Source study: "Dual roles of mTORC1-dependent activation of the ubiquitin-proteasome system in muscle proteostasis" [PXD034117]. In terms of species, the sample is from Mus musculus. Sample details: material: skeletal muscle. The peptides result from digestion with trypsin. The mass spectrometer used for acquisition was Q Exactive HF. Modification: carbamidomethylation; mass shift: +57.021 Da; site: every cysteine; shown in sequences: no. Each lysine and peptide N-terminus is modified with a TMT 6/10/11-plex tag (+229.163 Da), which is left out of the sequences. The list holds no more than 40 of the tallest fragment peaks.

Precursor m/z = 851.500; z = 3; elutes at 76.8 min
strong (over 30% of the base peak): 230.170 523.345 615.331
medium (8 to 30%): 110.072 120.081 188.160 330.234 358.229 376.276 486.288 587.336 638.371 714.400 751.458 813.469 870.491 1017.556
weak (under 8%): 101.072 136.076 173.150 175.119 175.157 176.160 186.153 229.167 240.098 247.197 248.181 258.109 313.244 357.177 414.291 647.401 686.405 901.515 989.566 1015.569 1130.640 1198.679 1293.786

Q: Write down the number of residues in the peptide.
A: Its length is 16 residues.

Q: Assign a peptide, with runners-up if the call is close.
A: QQEVVGFLEANKIDFK
Conf.: almost certain
Also possible: none in contention

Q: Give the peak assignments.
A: Imm-Q (101.072); Imm-F (120.081); intact tag (230.170); int QE-H2O (240.098); int QE (258.109); a1 (330.234); int QEV (357.177); b1 (358.229); y1 (376.276); b2 (486.288); y2 (523.345); a3 (587.336); b3 (615.331); y3 (638.371); y7++ (647.401); a4 (686.405); b4 (714.400); y4 (751.458); b5 (813.469); b6 (870.491); b12++ (901.515); a7 (989.566); b14++ (1015.569); b7 (1017.556); b8 (1130.640); y7 (1293.786)